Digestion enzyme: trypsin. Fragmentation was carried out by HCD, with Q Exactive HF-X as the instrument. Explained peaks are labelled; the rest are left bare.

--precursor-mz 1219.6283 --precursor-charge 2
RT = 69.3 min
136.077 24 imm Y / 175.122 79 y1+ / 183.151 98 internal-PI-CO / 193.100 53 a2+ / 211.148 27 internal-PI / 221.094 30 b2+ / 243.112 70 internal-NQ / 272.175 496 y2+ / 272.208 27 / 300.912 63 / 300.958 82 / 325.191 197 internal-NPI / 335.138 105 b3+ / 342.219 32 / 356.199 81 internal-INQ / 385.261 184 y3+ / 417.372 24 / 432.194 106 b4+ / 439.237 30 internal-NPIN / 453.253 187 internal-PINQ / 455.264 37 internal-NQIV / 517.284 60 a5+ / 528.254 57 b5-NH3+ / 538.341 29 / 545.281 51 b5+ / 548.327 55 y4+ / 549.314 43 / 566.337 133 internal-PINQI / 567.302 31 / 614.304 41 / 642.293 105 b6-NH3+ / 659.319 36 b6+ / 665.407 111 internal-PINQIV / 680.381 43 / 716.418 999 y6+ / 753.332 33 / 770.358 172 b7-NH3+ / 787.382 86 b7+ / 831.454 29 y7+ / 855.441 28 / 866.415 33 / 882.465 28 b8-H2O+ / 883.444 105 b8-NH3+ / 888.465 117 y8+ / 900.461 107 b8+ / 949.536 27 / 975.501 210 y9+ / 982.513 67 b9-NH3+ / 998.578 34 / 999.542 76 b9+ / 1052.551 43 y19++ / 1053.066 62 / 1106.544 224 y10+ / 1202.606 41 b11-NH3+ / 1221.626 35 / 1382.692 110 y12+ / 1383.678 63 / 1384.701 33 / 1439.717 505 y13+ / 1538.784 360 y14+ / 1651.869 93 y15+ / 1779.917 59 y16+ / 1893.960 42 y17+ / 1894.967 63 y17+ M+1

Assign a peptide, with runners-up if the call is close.
GYNPINQIVGYLMSGDPAYIPR - 99%

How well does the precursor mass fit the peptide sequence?
We calculate m/z 1219.6123, so the error is +13.1 ppm.

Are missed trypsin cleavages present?
No.